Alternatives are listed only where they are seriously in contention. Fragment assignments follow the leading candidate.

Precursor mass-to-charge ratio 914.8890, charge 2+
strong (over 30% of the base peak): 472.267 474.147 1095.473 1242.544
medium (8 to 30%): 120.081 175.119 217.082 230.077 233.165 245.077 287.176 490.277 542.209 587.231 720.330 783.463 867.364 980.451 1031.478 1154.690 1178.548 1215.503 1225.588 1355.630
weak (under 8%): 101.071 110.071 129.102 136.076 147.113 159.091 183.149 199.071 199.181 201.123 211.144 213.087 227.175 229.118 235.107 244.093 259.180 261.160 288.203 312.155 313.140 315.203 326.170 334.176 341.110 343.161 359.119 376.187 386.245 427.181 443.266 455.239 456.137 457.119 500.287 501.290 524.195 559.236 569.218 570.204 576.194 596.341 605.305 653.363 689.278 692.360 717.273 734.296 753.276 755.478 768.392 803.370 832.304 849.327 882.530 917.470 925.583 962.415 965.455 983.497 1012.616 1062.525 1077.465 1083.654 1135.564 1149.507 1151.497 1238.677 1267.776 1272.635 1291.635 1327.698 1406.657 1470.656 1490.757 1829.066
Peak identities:
472.27  y3-H2O
1242.54  y9
474.15  b4
1095.47  y8
1178.55  y9-CH4SO
1031.48  y8-CH4SO
867.36  y6
245.08  b2
980.45  y7
587.23  b5
120.08  immonium F
175.12  y1
217.08  a2
1355.63  y10
490.28  y3
230.08  internal ND
233.17  internal LF-CO
720.33  y5
359.12  b3
803.37  y6-CH4SO
559.24  a5
605.31  y4
343.16  internal NDL
456.14  b4-H2O
1470.66  y11
849.33  b7
570.20  b5-NH3
457.12  b4-NH3
1291.64  y10-CH4SO
159.09  immonium W
261.16  internal LF
734.30  b6
341.11  b3-H2O
1406.66  y11-CH4SO
201.12  internal DL-CO
1077.47  y8-H2O
962.42  b8
569.22  b5-H2O
229.12  internal DL
717.27  b6-NH3
376.19  internal DLF
832.30  b7-NH3
244.09  internal EN
288.20  y2
Best candidate: DENDLFDIM[+15.9949]DDW[+15.9949]LR
Reliability: 0.90
Alternatives: nothing close
Modifications: oxidation on M9 and oxidation on W12
Calculated mass: 1827.7621 Da
Cleavages seen: 12 of 13
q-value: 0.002
Precursor neutral mass: 1827.763 Da
Order not fixed by the main ion series: D1-E2

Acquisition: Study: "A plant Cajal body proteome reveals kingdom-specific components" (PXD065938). Taxon: Nicotiana benthamiana. Conditions of this sample: material: leaf nuclear fractions and isolated Cajal bodies; extract: fluorescence-activated sorted nuclei and particles, crosslink reversed; method: label-free, Orbitrap Exploris 480, top20 HCD; pooled peak list. The proteins were cleaved with trypsin. Processing: isotope clusters collapsed and converted to charge 1; other peaks left as measured.